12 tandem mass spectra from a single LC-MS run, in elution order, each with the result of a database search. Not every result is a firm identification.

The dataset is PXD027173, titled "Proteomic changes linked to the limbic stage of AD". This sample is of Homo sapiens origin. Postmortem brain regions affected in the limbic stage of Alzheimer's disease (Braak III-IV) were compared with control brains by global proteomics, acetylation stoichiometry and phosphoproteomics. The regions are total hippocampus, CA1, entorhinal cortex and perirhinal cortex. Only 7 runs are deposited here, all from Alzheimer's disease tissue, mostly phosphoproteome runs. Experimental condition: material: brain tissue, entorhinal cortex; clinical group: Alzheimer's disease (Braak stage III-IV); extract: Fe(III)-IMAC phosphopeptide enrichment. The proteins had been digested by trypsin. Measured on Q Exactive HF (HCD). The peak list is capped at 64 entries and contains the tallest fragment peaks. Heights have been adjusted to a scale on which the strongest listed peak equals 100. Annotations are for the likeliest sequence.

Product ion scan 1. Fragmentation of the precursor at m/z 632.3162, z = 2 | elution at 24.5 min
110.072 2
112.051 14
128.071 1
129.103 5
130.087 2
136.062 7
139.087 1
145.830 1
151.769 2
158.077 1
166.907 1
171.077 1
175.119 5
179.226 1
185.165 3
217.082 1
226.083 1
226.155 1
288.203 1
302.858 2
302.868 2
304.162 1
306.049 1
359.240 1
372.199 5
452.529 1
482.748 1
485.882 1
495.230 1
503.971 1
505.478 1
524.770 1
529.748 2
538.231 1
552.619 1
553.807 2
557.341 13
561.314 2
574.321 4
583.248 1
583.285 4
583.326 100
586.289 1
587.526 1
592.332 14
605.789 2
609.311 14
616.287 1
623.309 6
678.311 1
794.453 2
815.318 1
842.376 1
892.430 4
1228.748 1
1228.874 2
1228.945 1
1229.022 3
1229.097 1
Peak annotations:
583.326 p-H3PO4++
609.311 b6-H3PO4+
557.341 y5+
623.309 p-H2O++
372.199 b3+
175.119 y1+
892.430 y8+
794.453 y8-H3PO4+
359.240 y3+
524.770 y9++
288.203 y2+
Proposed sequence: SQRPAS(+79.97)PTAIR, 99%
Mods: phosphorylation on S6
Precursor error: +3.6 ppm
Explained intensity: 59%
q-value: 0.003
Source protein: Plakophilin-4 (PKP4, Q99569)
Location: 276-286
Taxon: Homo sapiens

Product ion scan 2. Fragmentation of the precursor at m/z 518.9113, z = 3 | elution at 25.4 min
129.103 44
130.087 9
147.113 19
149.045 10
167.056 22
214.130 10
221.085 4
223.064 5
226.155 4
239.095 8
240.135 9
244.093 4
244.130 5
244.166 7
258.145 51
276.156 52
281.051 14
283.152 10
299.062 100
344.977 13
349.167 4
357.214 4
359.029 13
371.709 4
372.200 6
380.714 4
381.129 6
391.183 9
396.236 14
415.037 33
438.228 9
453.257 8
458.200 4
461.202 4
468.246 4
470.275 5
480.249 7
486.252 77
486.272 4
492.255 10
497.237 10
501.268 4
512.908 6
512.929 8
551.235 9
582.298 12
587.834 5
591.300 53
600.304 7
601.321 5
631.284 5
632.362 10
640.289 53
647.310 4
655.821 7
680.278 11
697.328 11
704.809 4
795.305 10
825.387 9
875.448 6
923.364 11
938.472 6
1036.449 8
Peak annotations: none
Proposed sequence: no confident match

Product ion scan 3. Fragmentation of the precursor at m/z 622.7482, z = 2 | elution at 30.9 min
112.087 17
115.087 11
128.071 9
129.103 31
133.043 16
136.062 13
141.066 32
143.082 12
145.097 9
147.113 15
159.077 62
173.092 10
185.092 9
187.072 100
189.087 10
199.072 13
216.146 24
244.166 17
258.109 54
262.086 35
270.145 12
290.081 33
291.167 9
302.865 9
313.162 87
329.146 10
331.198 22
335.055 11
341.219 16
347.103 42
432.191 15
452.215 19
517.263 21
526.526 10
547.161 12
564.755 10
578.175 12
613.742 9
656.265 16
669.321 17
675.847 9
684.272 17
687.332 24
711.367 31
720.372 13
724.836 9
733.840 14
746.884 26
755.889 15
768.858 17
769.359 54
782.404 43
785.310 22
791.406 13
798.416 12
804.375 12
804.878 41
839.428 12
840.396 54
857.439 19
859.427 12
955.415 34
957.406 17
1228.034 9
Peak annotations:
347.103 b3+
262.086 a2+
955.415 y9+
290.081 b2+
129.103 y1-H2O+
687.332 y7-H3PO4+
785.310 y7+
517.263 y5+
857.439 y9-H3PO4+
133.043 a1+
147.113 y1+
291.167 y3+
613.742 p-H2O++
Proposed sequence: C(+57.02)EGITS(+79.97)PEGSK, 90% or C(+57.02)EGIT(+79.97)SPEGSK, 10%
Same sequence; the site is what is uncertain.
Mods: carbamidomethylation on C1 and phosphorylation on S6
Precursor error: +2.1 ppm
Explained intensity: 22%
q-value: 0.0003
Source protein: Protein phosphatase methylesterase 1 (PPME1, Q9Y570)
Location: 238-248
Taxon: Homo sapiens

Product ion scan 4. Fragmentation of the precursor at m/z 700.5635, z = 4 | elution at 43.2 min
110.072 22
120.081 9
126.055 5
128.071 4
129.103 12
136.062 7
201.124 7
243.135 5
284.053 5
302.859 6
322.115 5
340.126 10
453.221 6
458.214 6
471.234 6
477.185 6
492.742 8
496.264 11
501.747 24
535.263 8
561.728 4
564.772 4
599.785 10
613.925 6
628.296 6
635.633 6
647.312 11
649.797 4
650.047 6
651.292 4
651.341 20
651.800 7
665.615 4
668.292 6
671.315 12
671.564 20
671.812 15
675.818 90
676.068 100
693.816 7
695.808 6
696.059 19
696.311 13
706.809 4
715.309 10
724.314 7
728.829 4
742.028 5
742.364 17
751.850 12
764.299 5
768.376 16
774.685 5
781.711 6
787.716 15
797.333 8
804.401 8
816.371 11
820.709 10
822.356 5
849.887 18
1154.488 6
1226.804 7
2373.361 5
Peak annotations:
676.068 p-H3PO4++++ isotope
675.818 p-H3PO4++++
501.747 y9++
110.072 H immonium
696.059 p-NH3++++
849.887 b16-H3PO4++
768.376 y7+
696.311 p-NH3++++ isotope
751.850 y15-H3PO4++
816.371 y16-H3PO4++
496.264 y4+
599.785 b10++
340.126 b3+
804.401 b7+
535.263 b9++
492.742 y9-H2O++
693.816 b12++
650.047 y23++++ isotope
695.808 p-H2O++++
477.185 b4+
453.221 y8++
471.234 b8++
628.296 b11++
322.115 b3-H2O+
774.685 y21+++
564.772 y11-H3PO4++
649.797 y23++++
706.809 y13++
665.615 y18+++
Proposed sequence: DSHHTLLHQEGMSVGS(+79.97)PHGSQPHSR at M+1, 95%
Mods: phosphorylation on S16
Explained intensity: 61%
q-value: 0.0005
Source protein: DmX-like protein 2 (DMXL2, Q8TDJ6)
Location: 573-597
Taxon: Homo sapiens

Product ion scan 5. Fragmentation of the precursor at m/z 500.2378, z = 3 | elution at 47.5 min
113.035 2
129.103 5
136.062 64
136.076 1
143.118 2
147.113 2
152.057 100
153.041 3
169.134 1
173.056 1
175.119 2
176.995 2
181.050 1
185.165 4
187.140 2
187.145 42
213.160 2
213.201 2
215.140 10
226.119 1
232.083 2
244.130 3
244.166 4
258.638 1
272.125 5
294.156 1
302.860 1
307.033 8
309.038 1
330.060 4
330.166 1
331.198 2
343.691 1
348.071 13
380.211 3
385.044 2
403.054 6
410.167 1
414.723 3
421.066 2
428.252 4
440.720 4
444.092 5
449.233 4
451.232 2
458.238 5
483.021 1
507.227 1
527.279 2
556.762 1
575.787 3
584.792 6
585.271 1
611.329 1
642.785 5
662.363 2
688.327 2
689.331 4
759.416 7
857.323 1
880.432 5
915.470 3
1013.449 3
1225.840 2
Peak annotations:
187.145 a2+
215.140 b2+
759.416 y7+
458.238 y9-H3PO4++
129.103 y1-H2O+
272.125 int. N(+0.98)GV
642.785 y12++
428.252 y4+
244.166 y2+
1013.449 y9+
380.211 y7++
414.723 y8-H2O++
915.470 y9-H3PO4+
662.363 y6+
147.113 y1+
331.198 y3+
585.271 y11++
556.762 y10++
330.166 b3+
507.227 y9++
Proposed sequence: TLN(+0.98)GVS(+79.97)SPPHPSPK, 90%
Mods: deamidation on N3 and phosphorylation on S6
Precursor error: +3.4 ppm
Explained intensity: 28%
Source protein: Protein phosphatase 1 regulatory subunit 12C (PPP1R12C, Q9BZL4)
Location: 393-406
Taxon: Homo sapiens

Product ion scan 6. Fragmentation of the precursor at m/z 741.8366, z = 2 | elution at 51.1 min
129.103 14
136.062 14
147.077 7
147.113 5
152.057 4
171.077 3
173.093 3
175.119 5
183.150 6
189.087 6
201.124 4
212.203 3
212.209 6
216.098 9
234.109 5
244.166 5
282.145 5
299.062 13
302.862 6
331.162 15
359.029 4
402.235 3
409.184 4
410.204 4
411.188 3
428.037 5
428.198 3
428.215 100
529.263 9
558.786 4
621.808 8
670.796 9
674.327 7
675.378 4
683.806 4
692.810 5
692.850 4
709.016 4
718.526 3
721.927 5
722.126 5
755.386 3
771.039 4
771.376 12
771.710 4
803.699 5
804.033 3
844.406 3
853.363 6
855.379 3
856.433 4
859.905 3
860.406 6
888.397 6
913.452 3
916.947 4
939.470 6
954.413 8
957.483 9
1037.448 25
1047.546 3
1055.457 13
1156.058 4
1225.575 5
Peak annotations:
428.215 y4+
1037.448 b10-H2O+
331.162 y3+
1055.457 b10+
529.263 y5+
216.098 y2-H2O+
957.483 b10-H3PO4+
954.413 b9+
147.077 y1+
282.145 int. PPS
234.109 y2+
410.204 y4-H2O+
692.850 p-H3PO4++
409.184 b4+
856.433 b9-H3PO4+
173.093 int. AT
411.188 y4-NH3+
Proposed sequence: SPHSPS(+79.97)PIATPPSQ, 90%
Mods: phosphorylation on S6
Precursor error: +2.3 ppm
Explained intensity: 48%
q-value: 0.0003
Source protein: Bcl-2-associated transcription factor 1 (BCLAF1, Q9NYF8)
Location: 225-238
Taxon: Homo sapiens

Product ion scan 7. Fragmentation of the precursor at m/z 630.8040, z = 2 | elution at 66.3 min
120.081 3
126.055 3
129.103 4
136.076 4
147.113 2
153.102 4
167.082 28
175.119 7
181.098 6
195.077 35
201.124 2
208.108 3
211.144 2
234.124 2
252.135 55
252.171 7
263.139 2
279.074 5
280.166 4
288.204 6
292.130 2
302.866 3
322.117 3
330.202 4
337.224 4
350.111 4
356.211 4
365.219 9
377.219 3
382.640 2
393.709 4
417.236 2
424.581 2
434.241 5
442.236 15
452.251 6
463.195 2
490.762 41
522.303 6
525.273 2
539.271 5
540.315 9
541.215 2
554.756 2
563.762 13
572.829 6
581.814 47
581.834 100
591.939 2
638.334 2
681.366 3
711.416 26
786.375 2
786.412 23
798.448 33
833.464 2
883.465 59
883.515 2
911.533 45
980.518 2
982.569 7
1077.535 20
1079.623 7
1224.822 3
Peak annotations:
883.465 y8+
581.814 p-H3PO4++
490.762 y9++
786.412 y7+
442.236 y8++
175.119 y1+
280.166 b3-H3PO4+
393.709 y7++
377.219 b4-H3PO4+
525.273 y10-H3PO4++
980.518 y9+
Proposed sequence: IS(+79.97)PPPTANLDR, 98%
Mods: phosphorylation on S2
Precursor error: +1.8 ppm
Explained intensity: 28%
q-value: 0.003
Source protein: Focal adhesion kinase 1 (PTK2, Q05397)
Location: 909-919
Taxon: Homo sapiens

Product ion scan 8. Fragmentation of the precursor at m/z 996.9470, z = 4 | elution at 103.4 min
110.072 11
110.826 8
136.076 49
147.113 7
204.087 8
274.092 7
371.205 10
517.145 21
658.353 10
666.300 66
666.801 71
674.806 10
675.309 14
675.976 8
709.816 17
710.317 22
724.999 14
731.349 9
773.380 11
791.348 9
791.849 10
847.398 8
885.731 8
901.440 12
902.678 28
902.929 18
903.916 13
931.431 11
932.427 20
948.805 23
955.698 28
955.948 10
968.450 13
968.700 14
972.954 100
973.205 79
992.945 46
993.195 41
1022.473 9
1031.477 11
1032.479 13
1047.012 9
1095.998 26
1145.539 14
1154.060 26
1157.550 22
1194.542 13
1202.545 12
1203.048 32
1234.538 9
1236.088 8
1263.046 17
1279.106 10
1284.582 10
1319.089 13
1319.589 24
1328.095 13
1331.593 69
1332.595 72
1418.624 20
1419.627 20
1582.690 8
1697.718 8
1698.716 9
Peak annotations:
1332.595 y12+ isotope
666.801 y12++ isotope
1331.593 y12+
666.300 y12++
136.076 Y immonium
1203.048 b23++ isotope
1319.589 y24++ isotope
710.317 y13++ isotope
517.145 b4+
1419.627 b27++
1418.624 y13+
709.816 y13++
675.309 b13++ isotope
1319.089 y24++
1032.479 y9+
901.440 y8+
1202.545 b23++
773.380 y7+
110.072 H immonium
674.806 b13++
371.205 y3+
791.849 y14++ isotope
658.353 y6+
1698.716 b32-H2O++
731.349 b14++
791.348 y14++
1234.538 y11+
1022.473 b20-NH3++
147.113 y1+
Proposed sequence: S(+79.97)PDHPTVGAGVLHITENGPTEVDYSPSDMQDSSLSHK, 90%
Mods: phosphorylation on S1
Precursor error: +1.7 ppm
Explained intensity: 49%
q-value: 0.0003
Source protein: Microtubule-associated protein 1B (MAP1B, P46821)
Location: 1666-1702
Taxon: Homo sapiens

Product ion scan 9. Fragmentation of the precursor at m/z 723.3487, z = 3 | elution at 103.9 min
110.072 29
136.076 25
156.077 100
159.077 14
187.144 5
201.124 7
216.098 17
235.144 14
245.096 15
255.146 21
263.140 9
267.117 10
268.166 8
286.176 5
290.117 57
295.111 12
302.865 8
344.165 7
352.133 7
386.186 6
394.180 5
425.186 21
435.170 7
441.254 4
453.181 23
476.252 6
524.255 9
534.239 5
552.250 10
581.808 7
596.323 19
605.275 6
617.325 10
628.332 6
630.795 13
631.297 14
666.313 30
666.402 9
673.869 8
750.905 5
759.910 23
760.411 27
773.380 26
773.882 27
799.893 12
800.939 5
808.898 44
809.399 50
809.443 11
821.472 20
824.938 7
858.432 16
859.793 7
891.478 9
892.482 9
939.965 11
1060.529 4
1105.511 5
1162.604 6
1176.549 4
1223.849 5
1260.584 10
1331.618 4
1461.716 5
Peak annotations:
156.077 y1+
290.117 b3+
809.399 y15++ isotope
808.898 y15++
666.313 y12++
110.072 H immonium
773.882 y14++ isotope
760.411 y15-H3PO4++ isotope
773.380 y14++
136.076 Y immonium
453.181 b4+
759.910 y15-H3PO4++
255.146 y2+
425.186 a4+
821.472 y7+
596.323 y5+
216.098 int. SQ
858.432 y16++
631.297 y11++ isotope
159.077 b2+
235.144 int. YV-CO
630.795 y11++
799.893 y15-H2O++
295.111 int. MY
809.443 y16-H3PO4++
939.965 y17++
552.250 b5+
267.117 int. MY-CO
1260.584 y11+
617.325 y12-H3PO4++
263.140 int. YV
524.255 a5+
666.402 int. PKPLMV
268.166 int. ATL-H2O
673.869 y13-H3PO4++
581.808 y11-H3PO4++
352.133 int. GMY
435.170 b4-H2O+
1162.604 y11-H3PO4+
605.275 b6-H2O+
386.186 y3+
286.176 int. ATL
534.239 b5-H2O+
394.180 int. MYV
1331.618 y12+
441.254 int. PLMV
Proposed sequence: TGMYVATLAGSQS(+79.97)PKPLMVH, 90% or TGMYVATLAGS(+79.97)QSPKPLMVH, 10%
Same sequence; the site is what is uncertain.
Mods: phosphorylation on S13
Precursor error: +1.6 ppm
Explained intensity: 87%
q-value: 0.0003
Source protein: Sodium-dependent proline transporter (SLC6A7, Q99884)
Location: 588-607
Taxon: Homo sapiens

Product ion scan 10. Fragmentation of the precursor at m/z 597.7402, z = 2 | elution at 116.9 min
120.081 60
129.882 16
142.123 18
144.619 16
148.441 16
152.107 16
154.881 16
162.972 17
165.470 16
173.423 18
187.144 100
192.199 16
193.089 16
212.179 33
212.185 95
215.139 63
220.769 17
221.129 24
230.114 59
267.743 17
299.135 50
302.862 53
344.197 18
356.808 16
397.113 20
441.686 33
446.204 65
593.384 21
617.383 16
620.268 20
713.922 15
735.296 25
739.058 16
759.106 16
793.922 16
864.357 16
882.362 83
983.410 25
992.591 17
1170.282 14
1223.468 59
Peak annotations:
187.144 a2+
882.362 y8-H3PO4+
446.204 y4-H3PO4+
215.139 b2+
120.081 F immonium
230.114 y2+
299.135 y3-H3PO4+
735.296 y7-H3PO4+
983.410 y9-H3PO4+
620.268 y6-H3PO4+
397.113 y3+
344.197 b3-H2O+
Proposed sequence: LTFDSSFS(+79.97)PN, 98%
Mods: phosphorylation on S8
Precursor error: +1.4 ppm
Explained intensity: 47%
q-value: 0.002
Source protein: Non-selective voltage-gated ion channel VDAC1 (VDAC1, P21796)
Location: 97-106
Taxon: Homo sapiens

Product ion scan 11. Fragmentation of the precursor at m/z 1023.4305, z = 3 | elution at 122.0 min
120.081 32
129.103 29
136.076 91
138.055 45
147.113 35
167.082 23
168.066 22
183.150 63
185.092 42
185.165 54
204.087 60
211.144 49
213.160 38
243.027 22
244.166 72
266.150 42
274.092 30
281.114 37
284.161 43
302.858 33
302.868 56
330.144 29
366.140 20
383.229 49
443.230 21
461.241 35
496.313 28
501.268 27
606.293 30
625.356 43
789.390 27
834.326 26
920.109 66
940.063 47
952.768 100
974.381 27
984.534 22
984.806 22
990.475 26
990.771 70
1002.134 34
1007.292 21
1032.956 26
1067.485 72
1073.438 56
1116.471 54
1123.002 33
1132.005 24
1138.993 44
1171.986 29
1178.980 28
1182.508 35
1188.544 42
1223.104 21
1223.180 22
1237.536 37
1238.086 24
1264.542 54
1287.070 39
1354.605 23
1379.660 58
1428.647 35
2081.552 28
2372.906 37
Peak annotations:
136.076 Y immonium
244.166 y2+
1138.993 y19++
1182.508 y20++
147.113 y1+
606.293 b5-H3PO4+
330.144 b3-H3PO4+
129.103 y1-H2O+
789.390 y7+
1032.956 y17++
1354.605 y11+
443.230 b4-H3PO4+
Proposed sequence: YS(+79.97)PIYSPDPYYASESEYWTYHGSPK at M+1, 85%
Mods: phosphorylation on S2
Explained intensity: 18%
Source protein: Actin-binding LIM protein 3 (ABLIM3, O94929)
Location: 471-495
Taxon: Homo sapiens

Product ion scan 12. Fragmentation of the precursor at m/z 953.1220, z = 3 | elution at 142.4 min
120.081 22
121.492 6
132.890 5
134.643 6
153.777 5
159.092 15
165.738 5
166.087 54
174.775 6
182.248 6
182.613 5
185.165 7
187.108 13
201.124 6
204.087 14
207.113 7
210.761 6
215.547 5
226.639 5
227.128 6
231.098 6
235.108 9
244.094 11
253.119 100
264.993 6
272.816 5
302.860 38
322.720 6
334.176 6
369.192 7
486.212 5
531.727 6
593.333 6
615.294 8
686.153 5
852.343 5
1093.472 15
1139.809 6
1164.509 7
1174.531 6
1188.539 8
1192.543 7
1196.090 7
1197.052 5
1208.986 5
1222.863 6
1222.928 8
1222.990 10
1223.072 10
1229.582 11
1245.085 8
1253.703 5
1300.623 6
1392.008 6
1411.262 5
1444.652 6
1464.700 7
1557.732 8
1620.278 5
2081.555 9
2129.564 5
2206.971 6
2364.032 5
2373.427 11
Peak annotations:
253.119 y2+
166.087 y1+
120.081 F immonium
159.092 W immonium
187.108 int. VS
1229.582 b11+
244.094 int. EN
235.108 y2-H2O+
1557.732 y14+
1188.539 b22-NH3++
1245.085 b23-NH3++
369.192 b3-H2O+
1444.652 y13+
231.098 int. TE
1300.623 b12+
334.176 y3-H2O+
201.124 b2+
1197.052 b22++
Proposed sequence: LSWGTENLDNVALSSS(+79.97)PIHSGFLVSF, 65% or LSWGTENLDNVALSS(+79.97)SPIHSGFLVSF, 15% or LSWGTENLDNVALS(+79.97)SSPIHSGFLVSF, 5% or LSWGTENLDNVALSSSPIHS(+79.97)GFLVSF, 5%
Same sequence; the site is what is uncertain.
Source protein: Ankyrin-2 (ANK2, Q01484)
Location: 947-972
Taxon: Homo sapiens